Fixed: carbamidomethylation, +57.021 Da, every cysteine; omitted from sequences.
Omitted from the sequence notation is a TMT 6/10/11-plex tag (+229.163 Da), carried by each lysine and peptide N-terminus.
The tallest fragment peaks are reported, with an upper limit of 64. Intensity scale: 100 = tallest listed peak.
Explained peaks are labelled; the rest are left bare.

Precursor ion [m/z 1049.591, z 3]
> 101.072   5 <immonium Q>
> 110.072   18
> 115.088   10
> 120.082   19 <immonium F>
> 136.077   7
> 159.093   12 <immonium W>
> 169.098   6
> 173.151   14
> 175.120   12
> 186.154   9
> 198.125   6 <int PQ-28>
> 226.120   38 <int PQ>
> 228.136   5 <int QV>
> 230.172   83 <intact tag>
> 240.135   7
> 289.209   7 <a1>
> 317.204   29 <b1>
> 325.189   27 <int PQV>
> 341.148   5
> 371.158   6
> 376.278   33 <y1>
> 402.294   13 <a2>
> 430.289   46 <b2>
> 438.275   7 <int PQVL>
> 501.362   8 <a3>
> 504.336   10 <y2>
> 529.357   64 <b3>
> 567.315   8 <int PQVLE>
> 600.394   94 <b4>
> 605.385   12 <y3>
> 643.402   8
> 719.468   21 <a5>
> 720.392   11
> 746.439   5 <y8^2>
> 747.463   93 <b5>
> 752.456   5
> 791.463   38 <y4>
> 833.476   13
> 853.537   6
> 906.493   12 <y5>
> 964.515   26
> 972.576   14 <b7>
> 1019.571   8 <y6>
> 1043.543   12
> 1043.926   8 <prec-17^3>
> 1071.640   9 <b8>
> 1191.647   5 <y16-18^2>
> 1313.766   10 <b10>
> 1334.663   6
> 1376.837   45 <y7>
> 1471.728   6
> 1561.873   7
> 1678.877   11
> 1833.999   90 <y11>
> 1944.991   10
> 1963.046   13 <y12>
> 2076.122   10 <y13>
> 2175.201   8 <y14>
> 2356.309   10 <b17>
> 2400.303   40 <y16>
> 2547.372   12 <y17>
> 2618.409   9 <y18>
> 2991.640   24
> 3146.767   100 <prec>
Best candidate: SLVAFPQVLEPMNDKLDWTQK
Assignment confidence: near certain
Modified residues: only the fixed ones | Calculated mass: 3145.7454 Da | From protein: DUF3300 domain-containing protein (H16_A1272, Q0KC59) | Residues: 105-125 | Protein's organism: Cupriavidus necator

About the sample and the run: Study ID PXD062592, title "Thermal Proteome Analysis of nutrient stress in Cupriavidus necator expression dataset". The sample under study is from Cupriavidus necator H16. The sample: strain: H16; material: cells. Digestion was done with trypsin. Acquisition was done on Q Exactive. Fragment m/z values are singly charged equivalents where a charge could be assigned, and as recorded otherwise.